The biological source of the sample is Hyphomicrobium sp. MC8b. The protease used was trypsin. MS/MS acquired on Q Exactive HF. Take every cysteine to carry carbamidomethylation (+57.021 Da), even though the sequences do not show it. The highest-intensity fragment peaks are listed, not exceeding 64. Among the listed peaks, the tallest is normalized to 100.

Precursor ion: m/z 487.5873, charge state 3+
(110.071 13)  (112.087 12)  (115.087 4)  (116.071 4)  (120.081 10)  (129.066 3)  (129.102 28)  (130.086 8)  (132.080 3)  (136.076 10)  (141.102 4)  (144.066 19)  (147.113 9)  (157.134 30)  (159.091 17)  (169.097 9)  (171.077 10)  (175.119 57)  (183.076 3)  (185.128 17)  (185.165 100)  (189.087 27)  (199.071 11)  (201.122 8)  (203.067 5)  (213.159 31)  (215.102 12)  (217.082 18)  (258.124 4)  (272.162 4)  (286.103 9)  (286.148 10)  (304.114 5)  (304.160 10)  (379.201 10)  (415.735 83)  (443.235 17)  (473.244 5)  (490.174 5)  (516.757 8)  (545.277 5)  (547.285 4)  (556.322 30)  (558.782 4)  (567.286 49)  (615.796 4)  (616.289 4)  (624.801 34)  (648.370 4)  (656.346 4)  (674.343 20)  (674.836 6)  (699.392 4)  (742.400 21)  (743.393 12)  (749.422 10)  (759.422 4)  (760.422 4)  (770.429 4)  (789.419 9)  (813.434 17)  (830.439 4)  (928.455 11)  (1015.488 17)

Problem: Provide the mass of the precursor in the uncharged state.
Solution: The neutral mass is 1459.740 Da, from (m/z − 1.00728) × 3.

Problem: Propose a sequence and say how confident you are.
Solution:
1) IVDTSDAWIRER: very high, 99%

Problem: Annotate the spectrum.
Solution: 112.087 Imm-R-NH3, 159.091 Imm-W, 171.077 internal-TS-H2O, 175.119 y1+, 185.165 a2+, 189.087 internal-TS, 199.071 internal-DT-H2O, 203.067 internal-SD, 213.159 b2+, 215.102 internal-VD, 217.082 internal-DT, 258.124 internal-AW, 286.103 internal-DTS-H2O, 286.148 y2-H2O+, 304.114 internal-DTS, 304.160 y2+, 415.735 y6++, 443.235 y3-NH3+, 473.244 y7++, 516.757 y8++, 556.322 y4-NH3+, 567.286 y9++, 615.796 y10-H2O++, 616.289 y10-NH3++, 624.801 y10++, 674.343 y11++, 742.400 y5-NH3+, 759.422 y5+, 813.434 y6-NH3+, 928.455 y7-NH3+, 1015.488 y8-NH3+

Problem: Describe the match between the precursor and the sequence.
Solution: The calculated value is m/z 487.5879, and the resulting error is -1.3 ppm.